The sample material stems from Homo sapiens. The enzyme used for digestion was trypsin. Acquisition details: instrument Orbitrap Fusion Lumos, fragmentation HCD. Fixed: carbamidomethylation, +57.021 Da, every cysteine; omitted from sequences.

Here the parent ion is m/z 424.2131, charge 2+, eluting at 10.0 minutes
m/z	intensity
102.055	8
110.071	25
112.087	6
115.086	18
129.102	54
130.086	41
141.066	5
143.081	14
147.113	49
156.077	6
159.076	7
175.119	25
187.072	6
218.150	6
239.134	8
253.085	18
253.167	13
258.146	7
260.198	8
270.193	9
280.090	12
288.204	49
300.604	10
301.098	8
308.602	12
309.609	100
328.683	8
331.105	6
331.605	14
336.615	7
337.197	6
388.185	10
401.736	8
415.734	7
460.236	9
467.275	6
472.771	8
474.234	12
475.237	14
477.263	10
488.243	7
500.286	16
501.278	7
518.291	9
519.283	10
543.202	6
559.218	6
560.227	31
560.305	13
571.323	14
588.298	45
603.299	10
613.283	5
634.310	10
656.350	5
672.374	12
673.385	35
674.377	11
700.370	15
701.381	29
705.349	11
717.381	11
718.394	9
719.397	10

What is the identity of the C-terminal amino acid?
Lysine, K.

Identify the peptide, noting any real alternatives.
{"AAADATEAK": "firm, 99%"}

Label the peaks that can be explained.
ion	m/z
y1-H2O+	129.102
y1+	147.113
y1-NH3+	130.086
a2+	115.086
b2+	143.081
y7+	705.349
y6+	634.310
y5+	519.283
imm(E)	102.055
y5-H2O+	501.278
y2+	218.150

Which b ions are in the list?
b2.

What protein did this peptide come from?
Laminin subunit gamma-1 (LAMC1, P11047), residues 1415 to 1423.

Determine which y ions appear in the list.
y1, y2, y5, y6 and y7.

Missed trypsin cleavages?
No missed sites.